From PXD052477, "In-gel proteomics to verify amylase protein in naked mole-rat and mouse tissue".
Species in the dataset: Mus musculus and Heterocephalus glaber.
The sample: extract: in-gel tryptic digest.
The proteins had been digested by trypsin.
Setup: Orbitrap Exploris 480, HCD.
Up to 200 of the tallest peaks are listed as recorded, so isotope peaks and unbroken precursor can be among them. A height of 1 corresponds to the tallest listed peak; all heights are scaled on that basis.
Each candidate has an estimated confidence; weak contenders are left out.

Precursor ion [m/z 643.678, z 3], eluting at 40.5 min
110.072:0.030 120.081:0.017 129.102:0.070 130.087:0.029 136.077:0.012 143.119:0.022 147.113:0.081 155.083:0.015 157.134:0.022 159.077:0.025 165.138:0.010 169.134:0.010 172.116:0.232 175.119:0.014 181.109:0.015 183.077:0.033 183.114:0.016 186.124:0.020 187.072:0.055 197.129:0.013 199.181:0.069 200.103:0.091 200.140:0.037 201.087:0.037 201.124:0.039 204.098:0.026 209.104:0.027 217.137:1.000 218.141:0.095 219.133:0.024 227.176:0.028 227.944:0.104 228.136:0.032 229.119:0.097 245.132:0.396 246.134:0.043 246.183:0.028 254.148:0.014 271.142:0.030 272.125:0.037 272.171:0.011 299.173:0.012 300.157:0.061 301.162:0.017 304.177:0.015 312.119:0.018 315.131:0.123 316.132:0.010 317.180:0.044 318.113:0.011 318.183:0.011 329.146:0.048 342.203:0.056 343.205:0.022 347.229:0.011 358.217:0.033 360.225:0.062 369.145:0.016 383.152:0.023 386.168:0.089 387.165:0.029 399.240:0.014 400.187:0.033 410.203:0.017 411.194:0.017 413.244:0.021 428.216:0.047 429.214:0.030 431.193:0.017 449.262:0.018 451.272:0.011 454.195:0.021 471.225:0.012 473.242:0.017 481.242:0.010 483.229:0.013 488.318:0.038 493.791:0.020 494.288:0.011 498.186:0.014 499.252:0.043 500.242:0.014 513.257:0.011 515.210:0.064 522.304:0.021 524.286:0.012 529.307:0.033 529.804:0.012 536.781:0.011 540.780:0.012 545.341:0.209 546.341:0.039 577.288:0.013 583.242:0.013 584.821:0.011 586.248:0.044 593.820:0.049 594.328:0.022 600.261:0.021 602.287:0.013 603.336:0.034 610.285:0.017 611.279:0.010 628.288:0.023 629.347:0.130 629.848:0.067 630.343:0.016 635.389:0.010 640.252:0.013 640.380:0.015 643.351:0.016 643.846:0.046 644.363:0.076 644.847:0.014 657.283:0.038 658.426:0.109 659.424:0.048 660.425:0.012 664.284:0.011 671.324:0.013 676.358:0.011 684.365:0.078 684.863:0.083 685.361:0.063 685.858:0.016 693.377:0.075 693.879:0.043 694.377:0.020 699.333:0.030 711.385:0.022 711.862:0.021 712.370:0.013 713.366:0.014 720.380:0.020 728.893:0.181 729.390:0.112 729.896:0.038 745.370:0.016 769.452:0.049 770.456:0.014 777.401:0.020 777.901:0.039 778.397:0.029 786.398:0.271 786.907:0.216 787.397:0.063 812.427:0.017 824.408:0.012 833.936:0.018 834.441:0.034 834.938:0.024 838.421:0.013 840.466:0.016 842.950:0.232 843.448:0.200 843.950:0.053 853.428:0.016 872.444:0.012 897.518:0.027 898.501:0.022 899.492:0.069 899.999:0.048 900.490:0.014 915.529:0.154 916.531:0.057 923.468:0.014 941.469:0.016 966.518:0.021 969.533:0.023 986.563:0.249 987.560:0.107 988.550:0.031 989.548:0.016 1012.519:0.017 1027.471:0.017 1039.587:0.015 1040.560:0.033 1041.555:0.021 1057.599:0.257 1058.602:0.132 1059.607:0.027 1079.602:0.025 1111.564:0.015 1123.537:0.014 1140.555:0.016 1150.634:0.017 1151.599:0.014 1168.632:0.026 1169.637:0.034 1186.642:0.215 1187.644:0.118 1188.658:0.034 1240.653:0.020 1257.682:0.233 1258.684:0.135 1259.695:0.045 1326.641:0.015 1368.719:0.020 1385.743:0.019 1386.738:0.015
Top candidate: MLIDAQAEAAEQLGKNVK, probability 0.99
Explained intensity: 77%
Backbone bonds with an ion: 16 of 17
Precursor neutral mass: 1928.012 Da
Residues the ladder does not order: E11-Q12
Ions assigned: 147.113 [y1], 246.183 [y2], 360.225 [y3], 488.318 [y4], 545.341 [y5], 658.426 [y6], 915.529 [y8], 986.563 [y9], 493.791 [y9²⁺], 1057.599 [y10], 529.307 [y10²⁺], 1186.642 [y11], 593.820 [y11²⁺], 1257.682 [y12], 629.347 [y12²⁺], 1385.743 [y13], 693.377 [y13²⁺], 728.893 [y14²⁺], 786.398 [y15²⁺], 842.950 [y16²⁺], 899.492 [y17²⁺], 245.132 [b2], 358.217 [b3], 473.242 [b4], 129.102 [y1-H2O], 130.087 [y1-NH3], 769.452 [y7-NH3], 897.518 [y8-H2O], 898.501 [y8-NH3], 449.262 [y8-H2O²⁺], 969.533 [y9-NH3], 1039.587 [y10-H2O], 1168.632 [y11-H2O], 584.821 [y11-H2O²⁺], 1240.653 [y12-NH3], 1368.719 [y13-NH3], 684.365 [y13-H2O²⁺], 684.863 [y13-NH3²⁺], 720.380 [y14-NH3²⁺], 777.401 [y15-H2O²⁺], 777.901 [y15-NH3²⁺], 833.936 [y16-H2O²⁺], 834.441 [y16-NH3²⁺], 217.137 [a2], 159.077 [int. DA-CO], 183.077 [int. AE-H2O], 186.124 [int. GK], 187.072 [int. DA], 199.181 [int. LI-CO], 200.103 [int. AQ], 201.087 [int. AE], 201.124 [int. ID-CO], 227.176 [int. LI], 229.119 [int. ID], 271.142 [int. AQA], 272.125 [int. AEA], 299.173 [int. QLG], 300.157 [int. IDA], 315.131 [int. DAQ], 329.146 [int. QAE], 342.203 [int. LID], 386.168 [int. DAQA], 400.187 [int. AQAE], 428.216 [int. IDAQ], 218.141 [a2 isotope], 246.134 [b2 isotope], 301.162 [int. IDA isotope], 316.132 [int. DAQ isotope], 343.205 [int. LID isotope], 494.288 [y9²⁺ isotope], 529.804 [y10²⁺ isotope], 546.341 [y5 isotope], 629.848 [y12²⁺ isotope], 659.424 [y6 isotope], 660.425 [y6 2nd isotope], 685.361 [y13-NH3²⁺ isotope], 685.858 [y13-NH3²⁺ 2nd isotope], 693.879 [y13²⁺ isotope], 694.377 [y13²⁺ 2nd isotope], 729.390 [y14²⁺ isotope], 729.896 [y14²⁺ 2nd isotope], 770.456 [y7-NH3 isotope], 778.397 [y15-NH3²⁺ isotope], 786.907 [y15²⁺ isotope], 834.938 [y16-NH3²⁺ isotope], 843.448 [y16²⁺ isotope], 843.950 [y16²⁺ 2nd isotope], 899.999 [y17²⁺ isotope], 916.531 [y8 isotope], 987.560 [y9 isotope], 1058.602 [y10 isotope], 1059.607 [y10 2nd isotope], 1169.637 [y11-H2O isotope], 1187.644 [y11 isotope], 1258.684 [y12 isotope], 1259.695 [y12 2nd isotope], 1386.738 [y13 isotope]
Likely co-fragmented peptide: HALIIYDDLSK, charge 2, m/z 644.35; its peaks: 209.104 [b2], 347.229 [y3], 853.428 [y7], 941.469 [b8], 966.518 [y8], 1079.602 [y9], 1150.634 [y10]